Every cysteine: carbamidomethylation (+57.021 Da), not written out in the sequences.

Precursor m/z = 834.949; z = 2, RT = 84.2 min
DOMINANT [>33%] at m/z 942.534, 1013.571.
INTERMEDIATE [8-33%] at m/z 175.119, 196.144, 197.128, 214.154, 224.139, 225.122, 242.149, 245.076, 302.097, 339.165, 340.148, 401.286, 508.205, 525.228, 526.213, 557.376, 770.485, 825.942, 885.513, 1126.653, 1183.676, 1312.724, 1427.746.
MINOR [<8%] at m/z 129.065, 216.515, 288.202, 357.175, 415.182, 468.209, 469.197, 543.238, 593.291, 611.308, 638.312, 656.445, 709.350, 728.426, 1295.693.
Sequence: QLDEGIAGDNVGVLLR
Assignment confidence: very high, 99%
Other candidates: -
Chemical formula: C71H121N21O25
Monoisotopic mass: 1667.8842 Da
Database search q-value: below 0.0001
Source protein: Elongation factor Tu (tuf, P72483)
Protein positions: 269-284
Taxon: Streptococcus mutans
Precursor neutral mass: 1667.883 Da
Labelled peaks: 129.065: int(AG), 175.119: y1, 214.154: a2, 224.139: b2-H2O, 225.122: b2-NH3, 242.149: b2, 245.076: int(DE), 288.202: y2, 302.097: int(DEG), 339.165: b3-H2O, 340.148: b3-NH3, 357.175: b3, 401.286: y3, 415.182: int(LDEG), 468.209: b4-H2O, 525.228: b5-H2O, 526.213: b5-NH3, 543.238: b5, 557.376: y5, 638.312: b6-H2O, 656.445: y6, 709.350: b7-H2O, 770.485: y7, 825.942: precursor-H2O^2, 885.513: y8, 942.534: y9, 1013.571: y10, 1126.653: y11, 1183.676: y12, 1295.693: y13-NH3, 1312.724: y13, 1427.746: y14

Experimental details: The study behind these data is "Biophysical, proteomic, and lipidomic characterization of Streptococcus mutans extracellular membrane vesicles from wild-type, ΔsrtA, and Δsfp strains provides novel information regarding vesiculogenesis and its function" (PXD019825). The sample analysed here came from Streptococcus mutans serotype C. Sample conditions: material: cytoplasmic membrane; medium: Terleckyj defined medium; genotype: srtA deletion. Proteolysis was carried out with trypsin. Instrument | Q Exactive HF.